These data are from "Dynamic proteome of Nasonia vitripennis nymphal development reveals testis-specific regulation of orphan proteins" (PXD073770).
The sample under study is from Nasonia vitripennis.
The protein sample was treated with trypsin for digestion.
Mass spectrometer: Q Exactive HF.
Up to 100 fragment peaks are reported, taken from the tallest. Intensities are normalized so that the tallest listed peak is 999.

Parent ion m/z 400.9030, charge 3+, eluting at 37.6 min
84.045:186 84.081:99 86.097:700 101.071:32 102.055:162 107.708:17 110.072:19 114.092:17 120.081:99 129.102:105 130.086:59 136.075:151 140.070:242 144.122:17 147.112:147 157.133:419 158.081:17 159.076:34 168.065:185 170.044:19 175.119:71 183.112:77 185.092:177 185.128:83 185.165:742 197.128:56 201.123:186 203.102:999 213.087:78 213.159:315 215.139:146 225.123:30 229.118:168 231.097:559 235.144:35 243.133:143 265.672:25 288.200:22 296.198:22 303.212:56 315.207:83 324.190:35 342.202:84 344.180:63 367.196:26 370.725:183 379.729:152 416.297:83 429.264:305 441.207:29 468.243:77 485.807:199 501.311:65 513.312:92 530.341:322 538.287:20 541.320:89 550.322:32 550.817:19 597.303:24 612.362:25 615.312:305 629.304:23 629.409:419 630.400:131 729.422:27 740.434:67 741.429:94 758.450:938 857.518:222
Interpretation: TELVEVNLRK
Certainty: 0.99
Alternative assignments: none close
PTMs: none | Molecular formula: C52H93N15O17 | Theoretical neutral mass: 1199.6874 Da | Mass error: -0.2 ppm | Share of listed intensity explained: 76% | Cleavages seen: 9 of 9 | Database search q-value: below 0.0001 | Source protein: NADP-dependent oxidoreductase domain-containing protein (A0A7M6UVA9) | Position in protein: 89-98 | Observed mass: 1199.687 Da | Stretches of unproven order: none
Fragment annotation:
147.112: y1
303.212: y2
416.297: y3
530.341: y4
265.672: y4 2+
629.409: y5
315.207: y5 2+
758.450: y6
379.729: y6 2+
857.518: y7
429.264: y7 2+
485.807: y8 2+
550.322: y9 2+
231.097: b2
344.180: b3
129.102: y1-H2O
130.086: y1-NH3
513.312: y4-NH3
740.434: y6-H2O
741.429: y6-NH3
370.725: y6-H2O 2+
541.320: y9-H2O 2+
213.087: b2-H2O
203.102: a2
185.165: internal LV-CO
201.123: internal VE-CO
213.159: internal LV
215.139: internal EL-CO
225.123: internal EL-H2O
229.118: internal VE
243.133: internal EL
324.190: internal ELV-H2O
342.202: internal ELV
84.045: Imm-E-H2O
84.081: Imm-K-NH3
86.097: Imm-L/I
102.055: Imm-E